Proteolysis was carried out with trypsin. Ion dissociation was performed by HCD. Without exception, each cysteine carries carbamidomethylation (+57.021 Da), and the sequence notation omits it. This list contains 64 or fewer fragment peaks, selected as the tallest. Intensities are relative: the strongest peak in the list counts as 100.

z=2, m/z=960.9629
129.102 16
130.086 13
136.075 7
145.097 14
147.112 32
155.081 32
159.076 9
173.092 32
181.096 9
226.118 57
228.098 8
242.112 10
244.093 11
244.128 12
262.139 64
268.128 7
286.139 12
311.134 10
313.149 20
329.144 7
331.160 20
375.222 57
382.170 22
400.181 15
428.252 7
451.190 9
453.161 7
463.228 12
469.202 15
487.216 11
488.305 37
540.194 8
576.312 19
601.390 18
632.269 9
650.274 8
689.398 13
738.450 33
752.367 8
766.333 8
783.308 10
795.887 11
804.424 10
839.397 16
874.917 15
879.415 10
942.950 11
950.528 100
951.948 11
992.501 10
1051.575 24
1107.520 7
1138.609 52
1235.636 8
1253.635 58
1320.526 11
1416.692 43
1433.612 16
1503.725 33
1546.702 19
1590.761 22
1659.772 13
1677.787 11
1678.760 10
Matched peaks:
mz,ion
147.112,y1 +K
262.139,y2 +D
375.222,y3 +I
488.305,y4 +I
601.390,y5 +L
738.450,y6 +H
950.528,y8 +PD
1051.575,y9 +T
1138.609,y10 +S
1253.635,y11 +D
1416.692,y12 +Y
1503.725,y13 +S
752.367,y13++
1590.761,y14 +S
795.887,y14++
1677.787,y15 +S
839.397,y15++
874.917,y16++ +A
173.092,b2 +AT
244.128,b3 +A
331.160,b4 +S
783.308,b8
1320.526,b13
1433.612,b14 +L
1546.702,b15 +I
1659.772,b16 +I
129.102,y1-H2O
130.086,y1-NH3
1235.636,y11-H2O
155.081,b2-H2O
226.118,b3-H2O
313.149,b4-H2O
400.181,b5-H2O
487.216,b6-H2O
650.274,b7-H2O
145.097,a2
951.948,precursor-H2O++
159.076,internal AS
268.128,internal STP-H2O
286.139,internal STP
451.190,internal TPDH
453.161,internal SSYD
463.228,internal PDHL
576.312,internal PDHLI
689.398,internal PDHLII
136.075,immonium Y
Putative peptide: ATASSSYDSTPDHLIIDK (confident)
Chemical formula: C82H129N21O32; Precursor mass error: -0.0 ppm; Bond coverage: 15 of 17; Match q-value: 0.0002; Neutral mass: 1919.911 Da